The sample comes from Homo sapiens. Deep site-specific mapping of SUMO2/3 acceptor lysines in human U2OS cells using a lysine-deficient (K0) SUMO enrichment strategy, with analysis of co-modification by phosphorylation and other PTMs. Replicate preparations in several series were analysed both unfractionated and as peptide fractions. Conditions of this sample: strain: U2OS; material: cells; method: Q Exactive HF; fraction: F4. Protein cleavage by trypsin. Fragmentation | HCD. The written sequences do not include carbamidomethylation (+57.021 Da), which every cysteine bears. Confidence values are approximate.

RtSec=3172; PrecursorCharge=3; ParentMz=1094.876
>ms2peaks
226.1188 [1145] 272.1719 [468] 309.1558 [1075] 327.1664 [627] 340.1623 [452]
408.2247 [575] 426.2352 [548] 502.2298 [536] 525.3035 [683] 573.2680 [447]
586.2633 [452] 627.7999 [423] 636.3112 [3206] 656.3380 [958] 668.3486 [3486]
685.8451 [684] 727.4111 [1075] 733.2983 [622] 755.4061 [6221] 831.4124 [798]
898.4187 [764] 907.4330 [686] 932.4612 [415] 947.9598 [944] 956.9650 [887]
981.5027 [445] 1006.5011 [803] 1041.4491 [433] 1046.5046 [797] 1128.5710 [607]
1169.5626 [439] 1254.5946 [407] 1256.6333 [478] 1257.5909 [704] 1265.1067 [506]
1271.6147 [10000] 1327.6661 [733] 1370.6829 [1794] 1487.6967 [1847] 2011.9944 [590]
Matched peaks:
y2: 272.17
y7: 668.35
y8: 831.41
y9: 932.46
y10: 1046.50
y12: 1271.61
y12(2+): 636.31
y13: 1370.68
y13(2+): 685.85
b5: 656.34
b6: 755.41
b8: 981.50
b9: 1128.57
b10: 1256.63
b11: 1327.67
b12: 1487.70
b15(2+): 907.43
b16(2+): 956.97
b17: 2011.99
b17(2+): 1006.50
y12-NH3: 1254.59
y12-NH3(2+): 627.80
b15-H2O(2+): 898.42
b16-H2O(2+): 947.96
a6: 727.41
int PQ: 226.12
int PQT-H2O: 309.16
int PQT: 327.17
int PQN: 340.16
int PQTV: 426.24
int PEFQ: 502.23
int PQTVV: 525.30
int PEFQA: 573.27
int PEFQAC: 733.30
Assignment: REELQVPEFQACPQTVVPQNTYPAGGNPR
Conf.: secure
Elemental formula: C142H220N42O46S
Calculated mass: 3281.5888 Da
Explained intensity: 94%
Bond coverage: 15 of 28
Taxon: Homo sapiens
Measured neutral mass: 3281.606 Da
Residues whose order the peaks leave open: R1-Q5, P7-E8, P13-T15, P18-Q19, P23-N27, P28-R29